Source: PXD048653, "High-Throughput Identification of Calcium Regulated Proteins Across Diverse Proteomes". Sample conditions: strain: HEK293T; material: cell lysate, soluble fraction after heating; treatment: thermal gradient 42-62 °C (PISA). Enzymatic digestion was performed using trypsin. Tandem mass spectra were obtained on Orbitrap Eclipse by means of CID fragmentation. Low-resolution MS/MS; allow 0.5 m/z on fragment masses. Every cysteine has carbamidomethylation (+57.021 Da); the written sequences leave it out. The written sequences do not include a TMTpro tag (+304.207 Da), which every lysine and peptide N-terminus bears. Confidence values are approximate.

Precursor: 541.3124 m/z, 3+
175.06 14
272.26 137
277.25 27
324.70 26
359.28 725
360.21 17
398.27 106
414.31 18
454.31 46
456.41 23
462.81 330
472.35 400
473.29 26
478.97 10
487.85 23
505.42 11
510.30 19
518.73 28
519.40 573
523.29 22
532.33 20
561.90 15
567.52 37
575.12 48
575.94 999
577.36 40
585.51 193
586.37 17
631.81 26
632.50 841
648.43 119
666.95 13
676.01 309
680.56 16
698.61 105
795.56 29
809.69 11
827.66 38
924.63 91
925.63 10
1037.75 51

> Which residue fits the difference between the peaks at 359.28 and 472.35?
The gap amounts to 113.07; the matching residue is leucine or isoleucine (L/I) at residue mass 113.08.

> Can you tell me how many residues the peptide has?
The peptide has 12 residues.

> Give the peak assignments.
272.26: y2 | 359.28: y3 | 472.35: y4 | 585.51: y5 | 698.61: y6 | 827.66: y7 | 487.85: y8++ | 523.29: y9++ | 577.36: b3 | 648.43: b4 | 795.56: b5 | 398.27: b5++ | 924.63: b6 | 462.81: b6++ | 1037.75: b7 | 519.40: b7++ | 575.94: b8++ | 632.50: b9++ | 676.01: b10++ | 360.21: y3 isotope | 473.29: y4 isotope | 586.37: y5 isotope | 925.63: b6 isotope

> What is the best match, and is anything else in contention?
- SGQAFELILSPR | 0.99

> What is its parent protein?
Stathmin (STMN1, P16949), residues 16 to 27.